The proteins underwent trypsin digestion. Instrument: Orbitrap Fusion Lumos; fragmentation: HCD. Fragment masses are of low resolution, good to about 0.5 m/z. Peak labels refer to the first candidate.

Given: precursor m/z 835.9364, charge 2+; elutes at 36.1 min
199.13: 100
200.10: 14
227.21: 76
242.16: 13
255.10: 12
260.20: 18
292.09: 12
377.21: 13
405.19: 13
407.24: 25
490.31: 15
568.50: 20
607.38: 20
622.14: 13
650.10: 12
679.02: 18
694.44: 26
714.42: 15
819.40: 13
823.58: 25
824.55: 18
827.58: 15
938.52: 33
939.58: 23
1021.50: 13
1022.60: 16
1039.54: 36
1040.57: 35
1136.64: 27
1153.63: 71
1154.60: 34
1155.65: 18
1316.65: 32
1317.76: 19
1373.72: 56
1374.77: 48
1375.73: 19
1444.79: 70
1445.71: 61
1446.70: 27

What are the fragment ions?
260.20 = y(2); 407.24 = y(3); 607.38 = y(5); 694.44 = y(6); 823.58 = y(7); 938.52 = y(8); 1039.54 = y(9); 1153.63 = y(10); 1316.65 = y(11); 1373.72 = y(12); 1444.79 = y(13); 227.21 = b(2); 242.16 = y(2)-H2O; 1021.50 = y(9)-H2O; 1022.60 = y(9)-NH3; 1136.64 = y(10)-NH3; 568.50 = y(10)-H2O 2+; 650.10 = y(11)-H2O 2+; 199.13 = a(2); 490.31 = a(5); 939.58 = y(8) 13C; 1154.60 = y(10) 13C; 1317.76 = y(11) 13C; 1374.77 = y(12) 13C; 1445.71 = y(13) 13C

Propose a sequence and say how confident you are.
ILAGYNTDESSLFIK
Confidence: very strong
Other possibilities: none found

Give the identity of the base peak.
Identity of m/z 199.13: a(2) - the first 2 residues (IL), charge 1+, minus CO.

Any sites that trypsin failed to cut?
None were missed.

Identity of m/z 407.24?
It is y(3) at m/z 407.24: the last 3 residues (FIK), charge 1+.

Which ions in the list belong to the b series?
b2.